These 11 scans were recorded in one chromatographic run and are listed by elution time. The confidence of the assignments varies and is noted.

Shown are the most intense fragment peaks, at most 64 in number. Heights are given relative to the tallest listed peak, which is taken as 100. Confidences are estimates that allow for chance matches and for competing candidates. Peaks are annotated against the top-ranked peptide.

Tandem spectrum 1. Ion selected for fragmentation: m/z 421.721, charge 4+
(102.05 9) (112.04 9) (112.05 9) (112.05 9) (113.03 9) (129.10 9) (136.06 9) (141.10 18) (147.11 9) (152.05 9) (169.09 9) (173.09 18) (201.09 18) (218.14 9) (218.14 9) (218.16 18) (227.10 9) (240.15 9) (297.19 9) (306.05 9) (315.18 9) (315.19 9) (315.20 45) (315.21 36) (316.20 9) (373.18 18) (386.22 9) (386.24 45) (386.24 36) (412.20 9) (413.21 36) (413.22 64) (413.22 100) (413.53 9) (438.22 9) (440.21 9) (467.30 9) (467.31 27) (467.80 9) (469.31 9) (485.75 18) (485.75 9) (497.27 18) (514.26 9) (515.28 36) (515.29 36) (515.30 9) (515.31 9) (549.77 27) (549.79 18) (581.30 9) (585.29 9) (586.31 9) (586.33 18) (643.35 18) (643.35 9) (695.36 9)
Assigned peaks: 147.11 [y1]; 227.10 [b2-NH3]; 297.19 [y3-H2O]; 315.20 [y3]; 386.24 [y4]; 413.21 [y9-H2O++]; 485.75 [b9++]; 497.27 [y5-H2O]; 515.28 [y5]; 549.77 [b11++]; 581.30 [b5-NH3]; 585.29 [b12++]; 586.33 [y6]; 643.35 [y7]
Rank 1: KDEKPATAEAGAEAPAK
Probability: 90%
Monoisotopic mass: 1682.8475 Da | Matched intensity: 30% | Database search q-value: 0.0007 | Measured neutral mass: 1682.855 Da

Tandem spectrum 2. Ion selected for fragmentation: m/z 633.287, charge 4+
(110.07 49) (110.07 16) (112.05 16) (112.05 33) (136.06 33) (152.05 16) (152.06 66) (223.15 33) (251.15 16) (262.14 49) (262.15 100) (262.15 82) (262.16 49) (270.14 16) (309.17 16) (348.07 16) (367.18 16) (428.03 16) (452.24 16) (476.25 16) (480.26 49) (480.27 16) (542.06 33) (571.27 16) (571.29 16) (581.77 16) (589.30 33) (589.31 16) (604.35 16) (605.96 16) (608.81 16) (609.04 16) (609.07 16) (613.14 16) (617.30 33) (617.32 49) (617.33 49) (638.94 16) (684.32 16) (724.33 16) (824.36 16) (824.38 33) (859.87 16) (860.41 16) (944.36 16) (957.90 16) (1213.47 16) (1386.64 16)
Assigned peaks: 223.15 [a2]; 251.15 [b2]; 262.15 [y2]; 270.14 [int(PAT)]; 476.25 [y4]; 480.26 [b5]; 581.77 [y10++]; 604.35 [y5]; 617.32 [b6]; 824.36 [y16-H3PO4++]; 859.87 [y17-H3PO4++]
Rank 1: HLSAAHPATS[Phospho]GGNSDRDGDKVDSR
Probability: 30%
Also possible: HLSAAHPATSGGNS[Phospho]DRDGDKVDSR (30%); HLSAAHPAT[Phospho]SGGNSDRDGDKVDSR (25%)
Same sequence; the site is what is uncertain.
Source protein: BZIP domain-containing protein (CHLRE_10g438850v5, A0A2K3DAD2) | Protein positions: 237-260 | Measured neutral mass: 2529.119 Da

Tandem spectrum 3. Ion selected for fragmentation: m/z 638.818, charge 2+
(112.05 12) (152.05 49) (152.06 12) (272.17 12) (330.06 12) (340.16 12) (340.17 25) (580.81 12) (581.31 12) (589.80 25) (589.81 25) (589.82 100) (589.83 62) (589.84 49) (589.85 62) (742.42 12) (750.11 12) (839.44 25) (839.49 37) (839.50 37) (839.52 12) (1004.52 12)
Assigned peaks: 272.17 [y2]; 340.17 [b4-H3PO4]; 589.82 [precursor-H3PO4++]; 742.42 [y8]; 839.49 [y9]; 1004.52 [b12-H3PO4]
Rank 1: GGS[Phospho]RPGTAIAGPR
Probability: 85%
Monoisotopic mass: 1275.6085 Da | Matched intensity: 31% | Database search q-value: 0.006 | Source protein: Uncharacterized protein (CHLRE_12g484900v5, A0A2K3D1R4) | Protein positions: 273-285 | Measured neutral mass: 1275.621 Da

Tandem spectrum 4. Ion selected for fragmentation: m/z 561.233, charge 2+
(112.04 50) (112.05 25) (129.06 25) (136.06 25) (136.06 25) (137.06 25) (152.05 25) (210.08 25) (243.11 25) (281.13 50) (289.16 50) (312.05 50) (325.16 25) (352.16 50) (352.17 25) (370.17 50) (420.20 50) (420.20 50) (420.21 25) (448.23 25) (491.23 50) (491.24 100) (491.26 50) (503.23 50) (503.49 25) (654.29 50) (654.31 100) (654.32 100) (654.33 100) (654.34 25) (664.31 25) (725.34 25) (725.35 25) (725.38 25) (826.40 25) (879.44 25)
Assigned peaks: 289.16 [y3]; 370.17 [b5-H3PO4]; 420.20 [y4]; 491.24 [y5]; 654.31 [y6]; 725.34 [y7]; 826.40 [y8]
Rank 1: AGS[Phospho]TAYAMGGR
Probability: 85%
Also possible: AGST[Phospho]AYAMGGR (10%)
Same sequence; the site is what is uncertain.
Monoisotopic mass: 1120.4373 Da | Matched intensity: 27% | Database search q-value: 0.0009 | Source protein: PH domain-containing protein (CHLRE_16g653700v5, A0A2K3CT15) | Protein positions: 805-815 | Measured neutral mass: 1120.451 Da

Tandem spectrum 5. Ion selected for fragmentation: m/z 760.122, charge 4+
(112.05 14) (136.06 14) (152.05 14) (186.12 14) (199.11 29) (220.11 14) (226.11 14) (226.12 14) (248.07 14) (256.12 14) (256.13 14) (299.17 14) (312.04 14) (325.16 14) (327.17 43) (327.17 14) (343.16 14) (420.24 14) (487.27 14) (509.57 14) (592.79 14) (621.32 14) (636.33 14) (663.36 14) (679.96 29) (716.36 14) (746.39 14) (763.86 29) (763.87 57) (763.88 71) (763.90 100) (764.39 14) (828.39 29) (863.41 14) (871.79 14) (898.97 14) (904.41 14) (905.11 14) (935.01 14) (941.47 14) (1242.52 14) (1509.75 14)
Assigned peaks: 226.12 [int(PGA)]; 256.13 [b3]; 299.17 [a4]; 327.17 [b4]; 487.27 [y5]; 592.79 [y11++]; 746.39 [b8-H3PO4]; 763.87 [y15++]; 863.41 [y18++]; 904.41 [y28+++]; 941.47 [y9-NH3]
Rank 1: TPGAPPRS[Phospho]PAGTAAAGAPASSPEPSMRPGTGR
Probability: 50%
Also possible: TPGAPPRSPAGT[Phospho]AAAGAPASSPEPSMRPGTGR (5%)
Same sequence; the site is what is uncertain.
Measured neutral mass: 3036.459 Da

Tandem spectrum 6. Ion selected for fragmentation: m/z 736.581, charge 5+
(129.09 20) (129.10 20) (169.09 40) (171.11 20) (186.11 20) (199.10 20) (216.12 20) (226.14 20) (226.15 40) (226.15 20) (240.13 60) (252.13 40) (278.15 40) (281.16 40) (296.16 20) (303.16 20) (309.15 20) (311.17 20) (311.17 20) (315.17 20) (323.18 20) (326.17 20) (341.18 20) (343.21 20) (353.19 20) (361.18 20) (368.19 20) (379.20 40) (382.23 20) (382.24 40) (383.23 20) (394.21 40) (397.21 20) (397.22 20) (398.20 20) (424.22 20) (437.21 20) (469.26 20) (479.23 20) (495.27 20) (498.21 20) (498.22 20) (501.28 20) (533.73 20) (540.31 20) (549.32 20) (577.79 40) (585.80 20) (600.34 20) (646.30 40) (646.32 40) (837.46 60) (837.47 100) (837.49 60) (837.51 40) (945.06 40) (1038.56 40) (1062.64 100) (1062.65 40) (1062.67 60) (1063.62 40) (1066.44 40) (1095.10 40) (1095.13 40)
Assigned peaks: 278.15 [y6-NH3++]; 343.21 [y3]; 382.23 [b3-H3PO4]; 397.22 [y4-NH3]; 501.28 [y5]; 577.79 [b11-H3PO4++]; 837.46 [y9]
Rank 1: RRS[Phospho]PS[Phospho]PATAPAAAPPTTPTAAATAATAPKPAPASAPAR
Probability: 35%
Also possible: RRS[Phospho]PSPAT[Phospho]APAAAPPTTPTAAATAATAPKPAPASAPAR (15%); RRSPS[Phospho]PAT[Phospho]APAAAPPTTPTAAATAATAPKPAPASAPAR (5%)
Same sequence; the site is what is uncertain.
Measured neutral mass: 3677.869 Da

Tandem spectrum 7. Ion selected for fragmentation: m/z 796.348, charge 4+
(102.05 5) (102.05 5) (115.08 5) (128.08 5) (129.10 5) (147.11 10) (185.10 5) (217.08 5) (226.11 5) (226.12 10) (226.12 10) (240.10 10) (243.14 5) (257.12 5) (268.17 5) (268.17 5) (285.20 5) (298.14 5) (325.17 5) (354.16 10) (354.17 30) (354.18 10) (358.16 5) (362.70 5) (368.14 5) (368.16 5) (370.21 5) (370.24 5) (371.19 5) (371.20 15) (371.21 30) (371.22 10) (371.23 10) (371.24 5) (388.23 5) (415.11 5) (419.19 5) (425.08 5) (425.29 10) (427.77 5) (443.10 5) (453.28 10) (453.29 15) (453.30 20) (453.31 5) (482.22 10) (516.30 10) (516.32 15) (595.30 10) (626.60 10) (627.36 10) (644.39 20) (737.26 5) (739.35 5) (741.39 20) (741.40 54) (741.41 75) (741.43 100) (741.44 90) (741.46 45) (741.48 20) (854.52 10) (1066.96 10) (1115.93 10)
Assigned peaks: 226.12 [int(PAG)]; 268.17 [b2-NH3]; 285.20 [b2]; 358.16 [int(DEL)]; 362.70 [y6-NH3++]; 370.21 [int(QQL)]; 370.24 [y3-H2O]; 371.21 [y6++]; 371.23 [y3-NH3]; 388.23 [b8++]; 427.77 [y7++]; 453.29 [b4]; 516.32 [y4]; 741.43 [y6]; 854.52 [y7]; 1115.93 [b21-H3PO4++]
Rank 1: KRPAPPAGS[Phospho]DDDDGDLS[Phospho]DDDELPQQQLK
Probability: 60%
Measured neutral mass: 3181.363 Da

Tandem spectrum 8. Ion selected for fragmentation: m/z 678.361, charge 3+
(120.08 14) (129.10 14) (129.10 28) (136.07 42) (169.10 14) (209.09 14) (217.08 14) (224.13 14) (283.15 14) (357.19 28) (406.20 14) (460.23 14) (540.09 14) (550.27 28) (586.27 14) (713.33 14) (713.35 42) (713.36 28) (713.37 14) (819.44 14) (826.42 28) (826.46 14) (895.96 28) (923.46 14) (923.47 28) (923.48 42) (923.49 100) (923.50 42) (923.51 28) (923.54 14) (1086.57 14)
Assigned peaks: 136.07 [immonium Y]; 357.19 [b3]; 550.27 [y5]; 713.33 [y6]; 819.44 [b7]; 826.42 [y7]; 895.96 [y15++]; 923.47 [y8]
Rank 1: NKNVSYLKYPIYFGGNR
Probability: 90%
Monoisotopic mass: 2032.0530 Da | Matched intensity: 28% | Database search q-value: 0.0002 | Source protein: Cytochrome f (petA, P23577) | Protein positions: 169-185 | Measured neutral mass: 2032.061 Da

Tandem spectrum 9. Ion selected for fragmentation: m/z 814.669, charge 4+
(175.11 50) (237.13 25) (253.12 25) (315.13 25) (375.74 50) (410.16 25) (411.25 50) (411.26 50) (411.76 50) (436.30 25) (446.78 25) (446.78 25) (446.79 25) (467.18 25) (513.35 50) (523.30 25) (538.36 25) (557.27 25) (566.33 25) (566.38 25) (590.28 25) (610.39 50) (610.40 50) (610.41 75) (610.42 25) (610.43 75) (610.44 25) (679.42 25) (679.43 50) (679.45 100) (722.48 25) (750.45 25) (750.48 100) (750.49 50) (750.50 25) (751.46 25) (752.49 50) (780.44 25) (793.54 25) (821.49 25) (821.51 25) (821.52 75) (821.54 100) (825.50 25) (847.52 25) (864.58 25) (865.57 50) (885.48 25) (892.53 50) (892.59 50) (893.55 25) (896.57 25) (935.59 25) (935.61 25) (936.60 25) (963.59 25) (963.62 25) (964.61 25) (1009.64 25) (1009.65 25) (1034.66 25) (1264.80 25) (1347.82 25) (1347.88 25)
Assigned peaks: 375.74 [b8++]; 411.25 [b9++]; 446.78 [b10++]; 513.35 [y4]; 610.41 [y5]; 679.42 [b7]; 750.45 [b8]; 780.44 [y15-H3PO4++]; 821.51 [b9]; 825.50 [y7]; 892.53 [b10]; 963.59 [b11]
Rank 1: RPGALALAAAAAGDGS[Phospho]PAPDT[Phospho]PSALASQPPLKR
Probability: 65%
Also possible: RPGALALAAAAAGDGS[Phospho]PAPDTPS[Phospho]ALASQPPLKR (20%)
Same sequence; the site is what is uncertain.
Source protein: UBC core domain-containing protein (CHLRE_12g510300v5, A0A2K3D2N2) | Protein positions: 1071-1103 | Measured neutral mass: 3254.647 Da

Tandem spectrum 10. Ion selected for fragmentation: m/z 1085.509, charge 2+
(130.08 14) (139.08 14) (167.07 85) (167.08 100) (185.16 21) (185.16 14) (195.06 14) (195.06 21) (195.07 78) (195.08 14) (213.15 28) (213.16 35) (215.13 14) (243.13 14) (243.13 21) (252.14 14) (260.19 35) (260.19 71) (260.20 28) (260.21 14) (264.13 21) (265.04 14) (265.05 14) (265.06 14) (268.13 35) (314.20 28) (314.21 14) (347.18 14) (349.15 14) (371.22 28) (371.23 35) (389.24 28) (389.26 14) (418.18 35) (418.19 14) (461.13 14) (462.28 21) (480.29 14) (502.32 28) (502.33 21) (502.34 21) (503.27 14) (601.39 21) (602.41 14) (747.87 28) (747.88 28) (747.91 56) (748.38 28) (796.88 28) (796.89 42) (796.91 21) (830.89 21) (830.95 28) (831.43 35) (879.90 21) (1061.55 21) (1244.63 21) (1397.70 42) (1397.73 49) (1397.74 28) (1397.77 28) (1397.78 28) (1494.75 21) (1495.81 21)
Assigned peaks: 213.16 [b2]; 260.19 [y2]; 314.20 [b3]; 371.23 [y3-H2O]; 389.24 [y3]; 502.32 [y4]; 601.39 [y5]; 747.87 [y14-H3PO4++]; 831.43 [y7]; 879.90 [y16-H3PO4++]
Rank 1: VLTPS[Phospho]PPGS[Phospho]IDDDDVLELK
Probability: 95%
Monoisotopic mass: 2168.9531 Da | Matched intensity: 19% | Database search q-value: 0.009 | Source protein: Phosphofructokinase domain-containing protein (CHLRE_06g262900v5, A8HX70) | Protein positions: 73-91 | Measured neutral mass: 2169.003 Da

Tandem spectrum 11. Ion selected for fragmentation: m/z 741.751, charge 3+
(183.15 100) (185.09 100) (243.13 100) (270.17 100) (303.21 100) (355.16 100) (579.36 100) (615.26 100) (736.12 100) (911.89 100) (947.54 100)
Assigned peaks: 243.13 [b2]; 303.21 [y2]; 947.54 [y16++]
Rank 1: IESPPILVIEGLHPFYDKR
Probability: 60%
Measured neutral mass: 2222.231 Da

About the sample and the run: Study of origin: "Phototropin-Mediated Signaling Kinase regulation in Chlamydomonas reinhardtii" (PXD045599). The sample material stems from Chlamydomonas reinhardtii. Phosphoproteomics of Chlamydomonas reinhardtii wild type and phototropin mutant cells to find kinases in the phototropin signaling pathway. Cells were dark acclimated and then exposed to blue light. Digested with trypsin. Spectra from TripleTOF 5600.